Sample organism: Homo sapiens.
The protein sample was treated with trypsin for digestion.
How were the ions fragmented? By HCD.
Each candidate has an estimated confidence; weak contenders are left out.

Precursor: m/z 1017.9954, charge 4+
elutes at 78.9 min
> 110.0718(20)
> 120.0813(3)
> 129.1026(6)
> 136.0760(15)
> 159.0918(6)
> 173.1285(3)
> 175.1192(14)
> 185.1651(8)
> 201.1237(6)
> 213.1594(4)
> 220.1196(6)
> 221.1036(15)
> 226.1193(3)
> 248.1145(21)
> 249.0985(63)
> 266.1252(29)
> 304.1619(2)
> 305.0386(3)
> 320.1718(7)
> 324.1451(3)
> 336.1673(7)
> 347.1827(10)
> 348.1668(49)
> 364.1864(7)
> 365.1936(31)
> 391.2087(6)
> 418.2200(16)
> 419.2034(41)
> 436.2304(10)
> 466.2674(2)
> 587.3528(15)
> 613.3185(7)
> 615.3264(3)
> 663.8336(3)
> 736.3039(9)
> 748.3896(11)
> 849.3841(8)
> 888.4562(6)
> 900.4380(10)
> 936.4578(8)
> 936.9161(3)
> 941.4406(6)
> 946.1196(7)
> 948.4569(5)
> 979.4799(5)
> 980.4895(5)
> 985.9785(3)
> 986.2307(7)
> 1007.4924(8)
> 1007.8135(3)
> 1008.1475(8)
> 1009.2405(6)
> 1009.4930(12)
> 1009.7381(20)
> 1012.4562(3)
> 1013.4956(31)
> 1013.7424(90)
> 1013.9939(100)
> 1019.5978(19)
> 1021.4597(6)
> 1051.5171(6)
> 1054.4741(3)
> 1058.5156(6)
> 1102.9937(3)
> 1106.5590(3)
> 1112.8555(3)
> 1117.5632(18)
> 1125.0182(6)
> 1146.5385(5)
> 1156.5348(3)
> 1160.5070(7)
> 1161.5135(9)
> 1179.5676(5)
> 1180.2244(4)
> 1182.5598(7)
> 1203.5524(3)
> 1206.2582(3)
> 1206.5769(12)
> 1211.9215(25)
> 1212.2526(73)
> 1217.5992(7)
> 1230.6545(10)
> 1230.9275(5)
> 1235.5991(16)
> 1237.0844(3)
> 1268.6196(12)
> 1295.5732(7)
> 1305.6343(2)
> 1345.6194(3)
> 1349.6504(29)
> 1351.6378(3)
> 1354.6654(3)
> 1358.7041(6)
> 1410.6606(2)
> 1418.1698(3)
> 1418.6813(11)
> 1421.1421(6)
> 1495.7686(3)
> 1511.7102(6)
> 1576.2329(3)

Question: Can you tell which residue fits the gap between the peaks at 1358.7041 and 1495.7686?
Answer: Gap of 137.0645 observed, consistent with residue mass 137.0589 for histidine (H).

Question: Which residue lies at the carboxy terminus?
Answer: Arginine, i.e. R.

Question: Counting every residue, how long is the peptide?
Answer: 37 residues in total.

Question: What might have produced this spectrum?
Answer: QHVAPVTSVEWHPQDSGVFAASGADHQITQWDLAVER
Estimated confidence: 99%

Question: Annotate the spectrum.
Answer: 110.0718 = immonium H | 120.0813 = immonium F | 159.0918 = immonium W | 173.1285 = internal VT-CO | 175.1192 = y1 | 201.1237 = internal VT | 226.1193 = internal PQ | 248.1145 = b2-H2O | 249.0985 = b2-NH3 | 266.1252 = b2 | 304.1619 = y2 | 324.1451 = internal WH | 347.1827 = b3-H2O | 348.1668 = b3-NH3 | 365.1936 = b3 | 418.2200 = b4-H2O | 419.2034 = b4-NH3 | 436.2304 = b4 | 587.3528 = y5 | 613.3185 = internal PVTSVE | 615.3264 = b6-NH3 | 748.3896 = y12++ | 888.4562 = y7 | 985.9785 = y36++++ | 986.2307 = y36++++ iso1 | 1007.8135 = y27+++ | 1008.1475 = y27+++ iso1 | 1013.4956 = parent-H2O++++ | 1013.7424 = parent-NH3++++ | 1013.9939 = parent-NH3++++ iso1 | 1051.5171 = b19++ | 1112.8555 = y30+++ | 1117.5632 = y9 | 1146.5385 = y31+++ | 1179.5676 = y22++ | 1211.9215 = y33+++ | 1212.2526 = y33+++ iso1 | 1217.5992 = b11-NH3 | 1230.6545 = y10 | 1235.5991 = y34+++ | 1237.0844 = y23++ | 1268.6196 = y35+++ | 1349.6504 = y25++ | 1354.6654 = b12-NH3 | 1358.7041 = y11 | 1418.1698 = y26++ | 1495.7686 = y12